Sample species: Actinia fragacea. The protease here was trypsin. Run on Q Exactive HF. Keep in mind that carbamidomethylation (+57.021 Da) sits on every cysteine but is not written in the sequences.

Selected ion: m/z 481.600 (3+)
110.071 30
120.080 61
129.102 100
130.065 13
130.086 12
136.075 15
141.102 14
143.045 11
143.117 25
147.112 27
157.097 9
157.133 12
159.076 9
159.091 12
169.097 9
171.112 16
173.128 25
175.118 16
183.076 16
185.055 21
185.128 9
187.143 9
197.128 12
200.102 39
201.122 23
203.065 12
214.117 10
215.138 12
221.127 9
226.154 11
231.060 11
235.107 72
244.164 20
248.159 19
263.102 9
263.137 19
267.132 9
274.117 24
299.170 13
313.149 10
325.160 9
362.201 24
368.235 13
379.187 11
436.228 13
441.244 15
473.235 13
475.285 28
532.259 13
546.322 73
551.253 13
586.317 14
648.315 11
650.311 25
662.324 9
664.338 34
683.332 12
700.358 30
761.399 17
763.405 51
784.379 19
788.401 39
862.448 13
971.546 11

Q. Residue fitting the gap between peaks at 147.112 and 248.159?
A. That is a gap of 101.047, so it matches threonine (T) (residue mass 101.048).

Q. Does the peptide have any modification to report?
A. Modifications to report: none.

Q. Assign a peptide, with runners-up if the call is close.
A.
- DDIKPASGLALNTK (confident, 99%)

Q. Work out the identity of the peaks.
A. 147.112 y1, 248.159 y2, 362.201 y3, 475.285 y4, 546.322 y5, 971.546 y10, 231.060 b2, 784.379 b8, 129.102 y1-H2O, 130.086 y1-NH3, 203.065 a2

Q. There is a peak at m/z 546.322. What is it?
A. m/z 546.322: y5, the last 5 residues (ALNTK), charge 1+.

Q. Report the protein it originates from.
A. Uncharacterized protein LOC116287130 isoform X1 (LOC116287130, A0A6P8HAV6, Actinia tenebrosa), residues 176 to 189.

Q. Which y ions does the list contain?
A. y1, y2, y3, y4, y5 and y10.

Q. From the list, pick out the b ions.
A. b2 and b8.